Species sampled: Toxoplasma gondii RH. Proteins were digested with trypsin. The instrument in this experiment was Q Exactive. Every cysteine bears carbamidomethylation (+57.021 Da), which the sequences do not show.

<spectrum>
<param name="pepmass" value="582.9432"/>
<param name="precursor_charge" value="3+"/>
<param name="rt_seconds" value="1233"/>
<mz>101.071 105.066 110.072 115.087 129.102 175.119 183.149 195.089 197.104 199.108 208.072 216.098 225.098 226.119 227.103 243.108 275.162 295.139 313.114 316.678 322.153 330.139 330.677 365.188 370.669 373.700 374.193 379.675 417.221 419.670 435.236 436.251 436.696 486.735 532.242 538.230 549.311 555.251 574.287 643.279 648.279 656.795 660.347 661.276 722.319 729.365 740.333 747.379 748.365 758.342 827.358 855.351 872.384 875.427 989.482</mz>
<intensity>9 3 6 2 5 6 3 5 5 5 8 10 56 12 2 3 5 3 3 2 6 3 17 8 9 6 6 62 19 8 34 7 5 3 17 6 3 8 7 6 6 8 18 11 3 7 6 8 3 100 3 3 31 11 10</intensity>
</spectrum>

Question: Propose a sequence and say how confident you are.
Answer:
- SHPLPQSQNPEDQNR - 0.99

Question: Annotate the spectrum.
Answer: {"101.07": "immonium Q", "110.07": "immonium H", "175.12": "y1", "197.10": "a2", "199.11": "internal PE-CO", "216.10": "internal QS", "225.10": "b2", "226.12": "internal PQ", "227.10": "internal PE", "243.11": "internal QN", "322.15": "b3", "330.14": "internal SQN", "330.68": "b6(2+)", "365.19": "b7-H2O(2+)", "370.67": "y6-H2O(2+)", "374.19": "b7(2+)", "379.68": "y6(2+)", "417.22": "y3", "435.24": "b4", "436.70": "y7(2+)", "486.74": "b9-NH3(2+)", "532.24": "y4", "555.25": "internal PQSQN", "643.28": "y5-H2O", "648.28": "y11-NH3(2+)", "656.80": "y11(2+)", "660.35": "b6", "729.37": "b7-H2O", "740.33": "y6-H2O", "747.38": "b7", "758.34": "y6", "855.35": "y7-NH3", "872.38": "y7", "989.48": "b9"}

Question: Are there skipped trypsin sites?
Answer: No, none.

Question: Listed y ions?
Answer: y1, y3, y4, y6, y7 and y11.

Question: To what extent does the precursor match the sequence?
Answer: Against the calculated m/z of 582.9433, the error is -0.2 ppm.

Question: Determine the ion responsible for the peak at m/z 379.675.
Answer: At m/z 379.675 the ion is y6(2+), which denotes the last 6 residues (PEDQNR), charge 2+.